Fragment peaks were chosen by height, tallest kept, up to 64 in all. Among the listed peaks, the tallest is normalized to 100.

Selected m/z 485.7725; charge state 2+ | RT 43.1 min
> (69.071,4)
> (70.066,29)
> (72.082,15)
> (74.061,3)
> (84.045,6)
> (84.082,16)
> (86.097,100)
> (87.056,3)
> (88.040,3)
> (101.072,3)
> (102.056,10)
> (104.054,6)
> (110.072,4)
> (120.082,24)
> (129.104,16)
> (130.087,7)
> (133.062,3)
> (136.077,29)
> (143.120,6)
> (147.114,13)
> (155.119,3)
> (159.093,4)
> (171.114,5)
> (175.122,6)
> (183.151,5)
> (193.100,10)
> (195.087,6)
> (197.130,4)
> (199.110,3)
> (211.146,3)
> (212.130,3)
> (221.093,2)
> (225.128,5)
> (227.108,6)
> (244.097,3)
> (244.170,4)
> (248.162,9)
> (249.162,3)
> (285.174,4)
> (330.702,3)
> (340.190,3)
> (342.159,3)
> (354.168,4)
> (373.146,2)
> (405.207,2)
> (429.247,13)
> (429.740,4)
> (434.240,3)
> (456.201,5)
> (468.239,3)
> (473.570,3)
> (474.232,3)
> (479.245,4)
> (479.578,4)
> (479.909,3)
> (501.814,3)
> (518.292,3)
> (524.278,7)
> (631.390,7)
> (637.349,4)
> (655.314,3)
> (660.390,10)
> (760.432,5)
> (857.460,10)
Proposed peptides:
1) LGYIFETK | 0.75
Peak identities:
ion	m/z
imm. L/I	86.097
imm. Y	136.077
imm. F	120.082
y1-H2O	129.104
imm. K-NH3	84.082
y1	147.114
int. GY-CO	193.100
imm. E	102.056
y7	857.460
y2	248.162
y1-NH3	130.087
y4	524.278
a2	143.120
imm. E-H2O	84.045
b2	171.114
imm. T	74.061
int. GY	221.093

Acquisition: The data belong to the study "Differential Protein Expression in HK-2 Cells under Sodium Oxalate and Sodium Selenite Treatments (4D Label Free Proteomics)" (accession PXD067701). Sample species: Homo sapiens. Sample conditions: strain: HK-2; material: cells. Proteins were subjected to digestion with trypsin. Mass spectrometer Q Exactive, fragmentation HCD.